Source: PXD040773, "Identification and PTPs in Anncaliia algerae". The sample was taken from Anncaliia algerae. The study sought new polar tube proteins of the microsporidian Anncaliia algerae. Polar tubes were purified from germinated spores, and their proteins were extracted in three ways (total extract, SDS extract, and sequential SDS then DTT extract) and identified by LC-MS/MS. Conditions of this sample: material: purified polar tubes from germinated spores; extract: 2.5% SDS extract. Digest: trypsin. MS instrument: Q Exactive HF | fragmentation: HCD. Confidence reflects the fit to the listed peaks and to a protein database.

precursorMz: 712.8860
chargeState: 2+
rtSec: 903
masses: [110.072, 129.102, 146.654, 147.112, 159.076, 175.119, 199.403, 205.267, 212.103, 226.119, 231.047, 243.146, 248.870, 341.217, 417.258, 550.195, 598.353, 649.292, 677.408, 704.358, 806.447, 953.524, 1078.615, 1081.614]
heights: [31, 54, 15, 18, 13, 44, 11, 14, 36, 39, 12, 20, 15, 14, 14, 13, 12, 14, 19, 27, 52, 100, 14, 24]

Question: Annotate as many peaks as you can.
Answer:
b_2	159.076
y_1	175.119
b_3-18	212.103
int NK	243.146
y_3	417.258
y_5	677.408
y_6	806.447
y_7	953.524
y_8	1081.614

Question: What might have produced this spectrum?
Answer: ASANKFEFINKR
Assignment confidence: 99%

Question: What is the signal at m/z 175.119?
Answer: m/z 175.119 is labelled y_1, which refers to the last residue (R), charge 1+.

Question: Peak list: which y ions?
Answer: y1, y3, y5, y6, y7 and y8.

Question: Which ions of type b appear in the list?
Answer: b2.